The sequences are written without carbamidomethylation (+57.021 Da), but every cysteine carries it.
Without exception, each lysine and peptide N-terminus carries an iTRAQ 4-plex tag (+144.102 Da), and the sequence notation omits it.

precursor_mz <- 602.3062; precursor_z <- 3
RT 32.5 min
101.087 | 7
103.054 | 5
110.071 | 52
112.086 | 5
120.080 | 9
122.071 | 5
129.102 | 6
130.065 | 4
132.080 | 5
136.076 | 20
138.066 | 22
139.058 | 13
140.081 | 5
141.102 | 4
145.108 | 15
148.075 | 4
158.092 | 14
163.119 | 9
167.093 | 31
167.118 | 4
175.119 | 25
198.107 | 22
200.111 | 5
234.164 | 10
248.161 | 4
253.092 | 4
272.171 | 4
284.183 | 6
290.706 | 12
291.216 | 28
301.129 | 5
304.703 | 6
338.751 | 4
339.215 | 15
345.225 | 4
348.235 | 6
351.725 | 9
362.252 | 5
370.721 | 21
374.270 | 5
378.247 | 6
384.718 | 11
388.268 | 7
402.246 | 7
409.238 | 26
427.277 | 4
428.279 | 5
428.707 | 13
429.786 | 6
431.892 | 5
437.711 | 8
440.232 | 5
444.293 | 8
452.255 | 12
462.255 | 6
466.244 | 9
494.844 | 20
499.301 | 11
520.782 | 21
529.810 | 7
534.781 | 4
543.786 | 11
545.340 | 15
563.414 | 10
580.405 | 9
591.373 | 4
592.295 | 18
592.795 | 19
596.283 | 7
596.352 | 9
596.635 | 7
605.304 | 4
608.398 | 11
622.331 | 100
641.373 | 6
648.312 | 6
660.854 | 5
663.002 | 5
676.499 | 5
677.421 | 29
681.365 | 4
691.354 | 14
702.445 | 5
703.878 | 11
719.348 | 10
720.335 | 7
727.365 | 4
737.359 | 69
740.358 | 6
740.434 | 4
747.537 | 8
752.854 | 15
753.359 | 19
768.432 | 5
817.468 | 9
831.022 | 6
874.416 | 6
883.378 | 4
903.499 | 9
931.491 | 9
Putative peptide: RPPLCYHN[Deamidated]GVQYR
P(correct): 99%
Calculated mass: 1803.8961 Da
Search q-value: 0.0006
Protein match: Thrombospondin-1 (THBS1, P07996)
Location: 314-326
Taxon: Homo sapiens
Precursor neutral mass: 1803.897 Da
Fragment matches: 622.331 is y5, 737.359 is y6, 110.071 is immonium H, 175.119 is y1, 136.076 is immonium Y, 753.359 is y12++ isotope, 592.795 is b8++ isotope, 592.295 is b8++, 752.854 is y12++, 145.108 is tag ion, 158.092 is y1-NH3, 384.718 is b5++, 608.398 is b4, 580.405 is a4, 931.491 is b6, 903.499 is a6, 466.244 is y3, 437.711 is y7++, 596.635 is parent-NH3+++, 720.335 is y6-NH3, 874.416 is y7, 304.703 is b4++, 112.086 is immonium R-NH3, 768.432 is b5, 248.161 is b3++, 591.373 is b4-NH3, 534.781 is b7++, 605.304 is y5-NH3, 740.434 is a5

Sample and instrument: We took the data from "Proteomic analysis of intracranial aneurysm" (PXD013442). Sample species: Homo sapiens. The sample: material: brain vessel tissue; groups in itraq mix: control and three intracranial aneurysm subgroups (pooled). The enzyme used for digestion was trypsin. Instrument: LTQ Orbitrap; fragmentation: HCD.